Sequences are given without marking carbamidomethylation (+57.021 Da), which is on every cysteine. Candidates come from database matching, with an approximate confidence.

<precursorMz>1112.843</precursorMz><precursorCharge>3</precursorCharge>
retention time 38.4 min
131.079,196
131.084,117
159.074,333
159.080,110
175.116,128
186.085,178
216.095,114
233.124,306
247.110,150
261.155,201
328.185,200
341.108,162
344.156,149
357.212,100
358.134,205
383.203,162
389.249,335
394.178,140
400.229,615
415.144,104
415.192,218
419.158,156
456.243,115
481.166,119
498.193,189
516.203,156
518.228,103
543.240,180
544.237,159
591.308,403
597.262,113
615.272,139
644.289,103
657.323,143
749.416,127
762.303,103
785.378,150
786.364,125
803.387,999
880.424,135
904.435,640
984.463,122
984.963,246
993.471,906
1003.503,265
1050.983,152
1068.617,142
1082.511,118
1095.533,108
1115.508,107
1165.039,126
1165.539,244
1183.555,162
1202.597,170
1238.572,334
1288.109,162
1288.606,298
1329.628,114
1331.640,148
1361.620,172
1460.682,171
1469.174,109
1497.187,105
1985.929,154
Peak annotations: 261.16 is y2, 389.25 is y3, 591.31 is y5, 803.39 is y7, 904.44 is y8, 1003.50 is y9, 1202.60 is y11, 1331.64 is y12, 1460.68 is y13, 880.42 is y16^2, 1985.93 is y18, 993.47 is y18^2, 1050.98 is y19^2, 1115.51 is y20^2, 1165.04 is y21^2, 1238.57 is y22^2, 1288.11 is y23^2, 1361.62 is y24^2, 1497.19 is y27^2, 159.07 is b2, 216.10 is b3, 344.16 is b4, 516.20 is b6, 615.27 is b7, 762.30 is b8, 785.38 is y7-18, 786.36 is y7-17, 657.32 is y12-18^2, 984.46 is y18-18^2, 984.96 is y18-17^2, 1329.63 is y24-64^2, 498.19 is b6-18, 597.26 is b7-18, 186.09 is internal-GQ, 247.11 is internal-VM[+15.9949], 358.13 is internal-GQGD, 394.18 is internal-M[+15.9949]VF, 415.14 is internal-PDSD, 419.16 is internal-GDVM[+15.9949], 543.24 is internal-PDSDK, 1165.54 is y21^2 13C, 1288.61 is y23^2 13C
Candidates:
- SAGQGDVM[+15.9949]VFVEDPEGNKEEAQVTPDSDKNK (almost certain, 99%)
PTMs: oxidation on M8; Elemental formula: C138H218N38O56S; Theoretical neutral mass: 3335.5100 Da; Bonds covered: 21 of 30; Protein match: Filamin-B (FLNB, O75369); Precursor neutral mass: 3335.507 Da; Order not fixed by the main ion series: S1-A2, G5-D6, P14-E15, G16-K18, A21-Q22, P25-D26, S27-D28, N30-K31

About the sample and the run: Source species: Homo sapiens. The sample: clinical group: histologically normal; time: fetal; material: liver; extract: basic reversed-phase peptide fractionation; method: basic reversed-phase fractionation, LTQ Orbitrap Elite; fraction: 15. MS2 fragmentation method: HCD.